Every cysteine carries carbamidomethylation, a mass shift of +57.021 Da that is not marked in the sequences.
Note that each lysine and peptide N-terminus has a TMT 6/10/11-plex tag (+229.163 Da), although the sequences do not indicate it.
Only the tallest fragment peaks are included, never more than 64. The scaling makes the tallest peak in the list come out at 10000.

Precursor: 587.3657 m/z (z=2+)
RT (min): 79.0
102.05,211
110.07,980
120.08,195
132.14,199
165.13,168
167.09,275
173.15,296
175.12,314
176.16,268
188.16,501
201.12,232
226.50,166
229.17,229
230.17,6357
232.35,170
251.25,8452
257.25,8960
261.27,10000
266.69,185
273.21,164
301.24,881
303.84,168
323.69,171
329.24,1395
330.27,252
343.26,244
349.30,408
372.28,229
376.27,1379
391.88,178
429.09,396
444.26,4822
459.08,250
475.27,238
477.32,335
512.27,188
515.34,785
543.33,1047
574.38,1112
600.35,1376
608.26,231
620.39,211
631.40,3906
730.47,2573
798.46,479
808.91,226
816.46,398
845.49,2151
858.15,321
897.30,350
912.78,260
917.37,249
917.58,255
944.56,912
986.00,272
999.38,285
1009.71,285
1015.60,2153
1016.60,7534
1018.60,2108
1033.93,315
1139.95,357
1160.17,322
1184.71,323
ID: VDVGPTK
Probability correct: 99%
Mods: only the fixed ones
Monoisotopic mass: 1172.7171 Da
Explained intensity: 35%
Backbone bonds with an ion: 6 of 6
Taxon: Mytilus galloprovincialis
Marked peaks: 230.17 intact tag, 301.24 a1, 329.24 b1, 376.27 y1, 444.26 b2, 477.32 y2, 515.34 a3, 543.33 b3, 574.38 y3, 600.35 b4, 631.40 y4, 730.47 y5, 798.46 b6, 845.49 y6

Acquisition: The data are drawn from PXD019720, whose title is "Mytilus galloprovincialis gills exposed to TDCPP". Organism(s): Mytilus galloprovincialis. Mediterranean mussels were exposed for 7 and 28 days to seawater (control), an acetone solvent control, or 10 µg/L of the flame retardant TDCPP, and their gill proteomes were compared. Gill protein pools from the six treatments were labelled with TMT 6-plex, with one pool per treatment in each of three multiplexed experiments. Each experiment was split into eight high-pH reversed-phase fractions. Recorded for this sample: run type: fraction series; material: gills; mixed conditions: control, solvent control (acetone) and TDCPP 10 µg/L at 7 and 28 days; extract: high pH reversed-phase peptide fraction; fraction: fraction 5. The digest was prepared with trypsin. Mass spectrometer used: LTQ Orbitrap Elite.